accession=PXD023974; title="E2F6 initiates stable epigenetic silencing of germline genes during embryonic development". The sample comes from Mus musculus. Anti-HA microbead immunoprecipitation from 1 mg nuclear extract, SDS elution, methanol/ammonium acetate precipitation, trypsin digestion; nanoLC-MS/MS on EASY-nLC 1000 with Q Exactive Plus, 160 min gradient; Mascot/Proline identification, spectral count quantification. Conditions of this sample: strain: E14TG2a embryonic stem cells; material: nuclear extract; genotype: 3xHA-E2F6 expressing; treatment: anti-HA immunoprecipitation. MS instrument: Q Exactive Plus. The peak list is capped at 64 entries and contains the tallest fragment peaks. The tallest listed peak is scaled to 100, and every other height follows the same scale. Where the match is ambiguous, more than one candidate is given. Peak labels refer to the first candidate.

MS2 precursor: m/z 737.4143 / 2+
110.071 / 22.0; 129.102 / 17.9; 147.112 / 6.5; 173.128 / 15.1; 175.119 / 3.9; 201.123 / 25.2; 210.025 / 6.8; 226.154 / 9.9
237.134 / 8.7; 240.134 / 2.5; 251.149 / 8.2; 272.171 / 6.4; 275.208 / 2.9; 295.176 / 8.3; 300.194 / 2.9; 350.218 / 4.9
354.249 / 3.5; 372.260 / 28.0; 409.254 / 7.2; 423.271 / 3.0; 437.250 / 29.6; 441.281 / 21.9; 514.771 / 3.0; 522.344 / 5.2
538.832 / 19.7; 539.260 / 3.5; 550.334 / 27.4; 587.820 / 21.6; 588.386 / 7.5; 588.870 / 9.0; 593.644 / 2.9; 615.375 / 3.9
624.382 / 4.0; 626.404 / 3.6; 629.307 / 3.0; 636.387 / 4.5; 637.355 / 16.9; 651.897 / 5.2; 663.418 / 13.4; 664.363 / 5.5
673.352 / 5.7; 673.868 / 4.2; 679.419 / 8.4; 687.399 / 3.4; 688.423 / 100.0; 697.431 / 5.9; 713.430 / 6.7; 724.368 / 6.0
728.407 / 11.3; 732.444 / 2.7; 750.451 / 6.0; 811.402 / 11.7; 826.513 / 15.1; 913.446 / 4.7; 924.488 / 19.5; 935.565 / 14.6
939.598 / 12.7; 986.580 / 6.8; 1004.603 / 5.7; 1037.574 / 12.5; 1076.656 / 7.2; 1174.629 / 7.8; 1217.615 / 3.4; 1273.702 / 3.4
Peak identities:
y1 +K 147.112
y2 +K 275.208
y3 +P 372.260
y4 +S(+79.97) 539.260
y6 +GK 724.368
y7 +S 811.402
y8 +L 924.488
y9 +L 1037.574
y10 +H 1174.629
y10²⁺ 587.820
y11 +V 1273.702
y11²⁺ 637.355
b2 +TV 201.123
b3 +V 300.194
b4 +H 437.250
b5 +L 550.334
b6 +L 663.418
b7 +S 750.451
b9 +GK 935.565
b12²⁺ +S(+79.97)PK 664.363
y1-H2O 129.102
y3-H2O 354.249
y4-H3PO4 441.281
y6-H3PO4 626.404
y7-H3PO4 713.430
y8-H3PO4 826.513
y9-H3PO4 939.598
y10-H3PO4 1076.656
y10-H3PO4²⁺ 538.832
b7-H2O 732.444
b12-H3PO4²⁺ 615.375
a2 173.128
a4 409.254
a5 522.344
parent-H3PO4²⁺ 688.423
parent-H2O²⁺ 728.407
internal-PK 226.154
internal-VH 237.134
internal-HL 251.149
internal-VHL 350.218
immonium H 110.071
Call: TVVHLLSGKS(+79.97)PKK
How sure: 99%
Modifications: phosphorylation on S10 | Chemical formula: C63H113N18O20P | Theoretical neutral mass: 1472.8116 Da | Share of listed intensity explained: 83% | Protein: Treacle protein (Tcof1, O08784) | Protein's organism: Mus musculus